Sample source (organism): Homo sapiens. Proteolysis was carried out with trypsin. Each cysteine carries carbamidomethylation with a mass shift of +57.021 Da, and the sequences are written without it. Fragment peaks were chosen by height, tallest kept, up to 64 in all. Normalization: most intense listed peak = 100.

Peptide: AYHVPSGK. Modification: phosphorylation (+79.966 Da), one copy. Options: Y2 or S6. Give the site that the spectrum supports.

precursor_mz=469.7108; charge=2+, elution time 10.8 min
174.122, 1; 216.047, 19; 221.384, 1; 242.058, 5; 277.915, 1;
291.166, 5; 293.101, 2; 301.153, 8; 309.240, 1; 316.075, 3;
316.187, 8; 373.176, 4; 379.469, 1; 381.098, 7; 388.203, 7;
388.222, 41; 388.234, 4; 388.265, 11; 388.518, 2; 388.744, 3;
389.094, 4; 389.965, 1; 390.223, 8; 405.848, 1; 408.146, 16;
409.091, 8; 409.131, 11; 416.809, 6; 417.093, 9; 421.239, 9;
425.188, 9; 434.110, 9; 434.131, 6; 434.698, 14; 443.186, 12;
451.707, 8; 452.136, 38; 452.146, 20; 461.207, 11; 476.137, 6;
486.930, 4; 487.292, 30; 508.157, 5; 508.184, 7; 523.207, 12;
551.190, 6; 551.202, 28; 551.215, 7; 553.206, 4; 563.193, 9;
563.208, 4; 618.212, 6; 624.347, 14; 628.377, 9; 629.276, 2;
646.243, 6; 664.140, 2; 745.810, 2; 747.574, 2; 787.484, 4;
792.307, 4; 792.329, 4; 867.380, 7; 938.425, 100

Ion(s) y4 at 388.222, b3 at 452.136 and y5 at 487.292: match for Y2, no match for S6. The site is Y2, and the peptide is written AY[Phospho]HVPSGK.

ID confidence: 0.99
Marked peaks: 291.166 [y3]; 388.222 [y4]; 425.188 [y7-H2O^2]; 434.131 [b3-H2O]; 452.136 [b3]; 487.292 [y5]; 523.207 [a4]; 551.202 [b4]; 624.347 [y6]; 792.307 [b7]; 867.380 [y7]